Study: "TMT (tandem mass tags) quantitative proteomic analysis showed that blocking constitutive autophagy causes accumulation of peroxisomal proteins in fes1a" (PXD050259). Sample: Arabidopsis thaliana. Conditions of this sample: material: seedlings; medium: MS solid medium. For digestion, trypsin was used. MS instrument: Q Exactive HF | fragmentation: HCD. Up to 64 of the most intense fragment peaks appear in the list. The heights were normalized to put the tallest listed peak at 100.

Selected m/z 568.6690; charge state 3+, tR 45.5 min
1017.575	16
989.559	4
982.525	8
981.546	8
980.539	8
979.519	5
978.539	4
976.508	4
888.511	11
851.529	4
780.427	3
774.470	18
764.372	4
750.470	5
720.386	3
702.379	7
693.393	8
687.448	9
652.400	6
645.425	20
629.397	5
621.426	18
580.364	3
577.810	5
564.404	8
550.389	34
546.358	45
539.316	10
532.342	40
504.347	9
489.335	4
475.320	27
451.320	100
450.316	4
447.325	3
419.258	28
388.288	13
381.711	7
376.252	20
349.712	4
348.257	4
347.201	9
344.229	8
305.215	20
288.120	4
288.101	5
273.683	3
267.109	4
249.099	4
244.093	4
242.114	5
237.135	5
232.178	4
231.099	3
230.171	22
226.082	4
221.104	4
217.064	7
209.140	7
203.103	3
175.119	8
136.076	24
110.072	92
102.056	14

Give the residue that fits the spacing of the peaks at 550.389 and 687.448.
The distance between the peaks is 137.059, which fits the residue mass of histidine (H), 137.059.

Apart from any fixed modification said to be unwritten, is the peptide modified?
Yes, this peptide carries a TMTpro tag on the N-terminus and a TMTpro tag on K9.

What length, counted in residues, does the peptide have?
9 residues.

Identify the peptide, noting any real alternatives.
{"(tmtpro)-NILENEHVK(tmtpro)": "99%"}

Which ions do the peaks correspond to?
451.320 -> y1 | 550.389 -> y2 | 687.448 -> y3 | 344.229 -> y3++ | 419.258 -> b1 | 532.342 -> b2 | 645.425 -> b3 | 774.470 -> b4 | 888.511 -> b5 | 577.810 -> b7++ | 504.347 -> a2 | 209.140 -> int. HV-CO | 226.082 -> int. EN-H2O | 237.135 -> int. HV | 244.093 -> int. EN | 249.099 -> int. EH-H2O | 267.109 -> int. EH | 102.056 -> imm E | 110.072 -> imm H | 305.215 -> tag ion
Probably co-isolated: (tmtpro)-AVAM(ox)SATEGLK(tmtpro)/3 at m/z 567.99, with 475.320 -> b2 | 546.358 -> b3 | 564.404 -> y2 | 621.426 -> y3 | 693.393 -> b4 | 750.470 -> y4 | 780.427 -> b5